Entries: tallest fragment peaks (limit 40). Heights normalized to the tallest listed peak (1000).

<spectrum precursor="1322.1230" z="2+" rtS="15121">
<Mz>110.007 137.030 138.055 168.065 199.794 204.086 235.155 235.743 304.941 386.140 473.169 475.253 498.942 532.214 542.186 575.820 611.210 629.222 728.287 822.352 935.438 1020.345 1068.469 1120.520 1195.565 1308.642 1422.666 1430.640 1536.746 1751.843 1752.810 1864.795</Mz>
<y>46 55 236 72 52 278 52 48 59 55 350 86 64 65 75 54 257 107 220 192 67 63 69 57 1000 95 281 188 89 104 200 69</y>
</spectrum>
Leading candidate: C[Carbamidomethyl]ELSSSVQTDINLPYLTMDSSGPK as its M+1 isotope (90%)
Intensity explained: 44% | Neutral mass: 2642.231 Da (M+1 peak) | Order not fixed by the main ion series: C1-L3, S4-Q8, T9-I11, P14-Y15, T17-D19, S20-K24
Marked peaks: 475.253 (y5), 822.352 (y8), 935.438 (y9), 1120.520 (y21(2+)), 1195.565 (y11), 1308.642 (y12), 1422.666 (y13), 1430.640 (b13-NH3), 1751.843 (y16)

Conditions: Organism(s): Homo sapiens. The sample: fraction: 10. The proteins had been digested by trypsin. Ion dissociation was performed by HCD.